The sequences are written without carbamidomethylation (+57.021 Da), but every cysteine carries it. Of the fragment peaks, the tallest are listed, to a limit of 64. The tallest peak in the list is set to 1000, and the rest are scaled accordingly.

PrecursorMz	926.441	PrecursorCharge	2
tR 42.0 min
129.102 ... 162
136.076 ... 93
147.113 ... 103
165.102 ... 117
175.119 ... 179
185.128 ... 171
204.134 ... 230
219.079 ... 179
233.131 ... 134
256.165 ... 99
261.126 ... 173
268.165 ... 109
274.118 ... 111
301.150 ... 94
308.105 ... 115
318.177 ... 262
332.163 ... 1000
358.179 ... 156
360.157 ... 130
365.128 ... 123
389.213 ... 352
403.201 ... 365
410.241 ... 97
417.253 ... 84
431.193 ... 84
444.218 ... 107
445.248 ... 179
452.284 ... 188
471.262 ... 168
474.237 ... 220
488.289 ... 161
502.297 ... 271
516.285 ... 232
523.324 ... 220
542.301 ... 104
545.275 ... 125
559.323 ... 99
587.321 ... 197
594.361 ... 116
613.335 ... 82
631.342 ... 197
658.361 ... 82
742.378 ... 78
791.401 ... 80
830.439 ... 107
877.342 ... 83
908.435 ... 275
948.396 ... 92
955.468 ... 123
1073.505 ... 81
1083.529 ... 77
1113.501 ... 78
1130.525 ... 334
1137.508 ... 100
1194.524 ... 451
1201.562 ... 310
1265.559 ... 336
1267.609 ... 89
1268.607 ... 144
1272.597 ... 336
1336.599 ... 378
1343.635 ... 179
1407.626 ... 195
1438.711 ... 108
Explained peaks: 147.113: y1 +K | 204.134: y2 +G | 318.177: y3 +N | 389.213: y4 +A | 502.297: y5 +L | 631.342: y6 +E | 830.439: y8 +AQ | 1137.508: y10 +CM[+15.9949] | 1194.524: y11 +G | 1265.559: y12 +A | 1336.599: y13 +A | 1407.626: y14 +A | 185.128: b2 +LA | 332.163: b3 +M[+15.9949] | 445.248: b4 +L | 516.285: b5 +A | 587.321: b6 +A | 658.361: b7 +A | 129.102: y1-H2O | 301.150: y3-NH3 | 613.335: y6-H2O | 742.378: y7-NH3 | 1073.505: y10-CH4SO | 1130.525: y11-CH4SO | 1201.562: y12-CH4SO | 1272.597: y13-CH4SO | 1343.635: y14-CH4SO | 268.165: b3-CH4SO | 452.284: b5-CH4SO | 523.324: b6-CH4SO | 594.361: b7-CH4SO | 417.253: a4 | 488.289: a5 | 559.323: a6 | 219.079: int. AM[+15.9949] | 233.131: int. M[+15.9949]L-CO | 256.165: int. LAA | 261.126: int. M[+15.9949]L | 403.201: int. AM[+15.9949]LA
Interpretation: LAM[+15.9949]LAAAGCM[+15.9949]AQELANGK
P(correct): 99%
Calculated monoisotopic mass: 1850.8689 Da; Bonds covered: 14 of 17; Protein match: Protein fucoxanthin chlorophyll a/c protein (Lhcx2, B7FR60); Position in protein: 178-195; Protein's organism: Phaeodactylum tricornutum

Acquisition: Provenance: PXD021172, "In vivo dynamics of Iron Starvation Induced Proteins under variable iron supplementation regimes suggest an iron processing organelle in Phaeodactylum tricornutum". The sample derives from Phaeodactylum tricornutum. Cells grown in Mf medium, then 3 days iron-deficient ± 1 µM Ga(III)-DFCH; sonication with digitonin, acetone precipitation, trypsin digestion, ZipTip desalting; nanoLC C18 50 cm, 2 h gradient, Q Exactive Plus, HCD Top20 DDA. Digested with trypsin. For these measurements the instrument was Q Exactive Plus.